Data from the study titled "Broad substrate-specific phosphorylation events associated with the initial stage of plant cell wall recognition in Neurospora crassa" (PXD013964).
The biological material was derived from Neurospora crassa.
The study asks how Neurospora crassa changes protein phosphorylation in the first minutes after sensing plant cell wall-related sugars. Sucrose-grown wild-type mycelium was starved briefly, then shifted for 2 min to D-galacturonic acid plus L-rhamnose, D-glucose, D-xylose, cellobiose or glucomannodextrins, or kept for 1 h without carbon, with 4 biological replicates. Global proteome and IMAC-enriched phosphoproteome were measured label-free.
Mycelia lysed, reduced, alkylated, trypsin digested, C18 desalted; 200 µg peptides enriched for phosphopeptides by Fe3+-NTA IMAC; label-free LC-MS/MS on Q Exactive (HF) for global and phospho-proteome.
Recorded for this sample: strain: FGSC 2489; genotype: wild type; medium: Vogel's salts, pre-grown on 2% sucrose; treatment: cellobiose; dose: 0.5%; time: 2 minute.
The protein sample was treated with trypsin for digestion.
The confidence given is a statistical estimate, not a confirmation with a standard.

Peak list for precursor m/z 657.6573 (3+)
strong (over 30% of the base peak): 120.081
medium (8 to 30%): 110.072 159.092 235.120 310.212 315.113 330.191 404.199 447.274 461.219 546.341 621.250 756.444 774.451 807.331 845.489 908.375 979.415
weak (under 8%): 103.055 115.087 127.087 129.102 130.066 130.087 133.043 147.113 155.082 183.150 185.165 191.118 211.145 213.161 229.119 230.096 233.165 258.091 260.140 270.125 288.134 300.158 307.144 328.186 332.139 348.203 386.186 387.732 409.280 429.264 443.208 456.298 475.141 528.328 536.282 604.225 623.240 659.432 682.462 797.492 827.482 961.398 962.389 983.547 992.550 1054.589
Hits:
1. HPIVVLDAFATWC(cam)GPC(cam)K [99%]
PTMs: carbamidomethylation on C13 and carbamidomethylation on C16 | Precursor mass error: -2.1 ppm | Matched intensity: 92% | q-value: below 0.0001 | Species: Neurospora crassa | Neutral mass: 1969.950 Da | Residues the ladder does not order: H1-P2
Assignments:
110.072	immonium H
120.081	immonium F
127.087	internal-GP-CO
129.102	y1-H2O
130.087	y1-NH3
133.043	immonium C(cam)
147.113	y1
155.082	internal-GP
159.092	immonium W
183.150	internal-PI-CO
185.165	internal-IV-CO
211.145	internal-PI
213.161	internal-IV
229.119	internal-LD
230.096	internal-PC(cam)-CO
235.120	b2
258.091	internal-PC(cam)
260.140	internal-TW-CO
270.125	internal-TW-H2O
288.134	internal-TW
300.158	internal-LDA
307.144	y2
310.212	internal-PIV
315.113	internal-C(cam)GP
328.186	internal-VLD
330.191	b3-H2O
348.203	b3
386.186	y3-H2O
387.732	b7^2
404.199	y3
409.280	internal-PIVV
429.264	b4-H2O
443.208	y4-H2O
447.274	b4
461.219	y4
475.141	internal-C(cam)GPC(cam)
528.328	b5-H2O
546.341	b5
604.225	y5-NH3
621.250	y5
659.432	b6
756.444	b7-H2O
774.451	b7
807.331	y6
827.482	b8-H2O
845.489	b8
908.375	y7
961.398	y8-H2O
962.389	y8-NH3
979.415	y8
992.550	b9